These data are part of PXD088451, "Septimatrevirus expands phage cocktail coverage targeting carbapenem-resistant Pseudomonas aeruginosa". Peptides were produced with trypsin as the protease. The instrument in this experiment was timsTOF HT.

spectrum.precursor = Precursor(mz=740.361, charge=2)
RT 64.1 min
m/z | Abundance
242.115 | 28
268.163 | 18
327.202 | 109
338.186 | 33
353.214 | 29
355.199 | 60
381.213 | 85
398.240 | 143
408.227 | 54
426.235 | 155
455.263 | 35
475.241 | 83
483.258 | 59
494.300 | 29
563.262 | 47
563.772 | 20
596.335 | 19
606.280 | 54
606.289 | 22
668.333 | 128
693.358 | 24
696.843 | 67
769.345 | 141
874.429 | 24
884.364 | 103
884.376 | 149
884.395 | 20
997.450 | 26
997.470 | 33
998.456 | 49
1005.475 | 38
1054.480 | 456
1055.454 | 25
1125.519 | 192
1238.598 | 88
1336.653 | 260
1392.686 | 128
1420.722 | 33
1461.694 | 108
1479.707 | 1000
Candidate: SGPLAGLDYMHYR (0.99)
Elemental formula: C66H98N18O19S
Theoretical neutral mass: 1478.6976 Da
Share of listed intensity explained: 80%
Cleavages seen: 11 of 12
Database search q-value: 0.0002
Assignments: 338.19 [y2], 475.24 [y3], 606.28 [y4], 769.35 [y5], 884.38 [y6], 997.45 [y7], 1054.48 [y8], 1125.52 [y9], 563.26 [y9(2+)], 1238.60 [y10], 668.33 [y11(2+)], 1392.69 [y12], 696.84 [y12(2+)], 242.12 [b3], 355.20 [b4], 426.24 [b5], 483.26 [b6], 596.34 [b7], 874.43 [b9], 1005.48 [b10], 408.23 [b5-H2O], 693.36 [b8-H2O], 327.20 [a4], 398.24 [a5], 455.26 [a6], 1479.71 [precursor]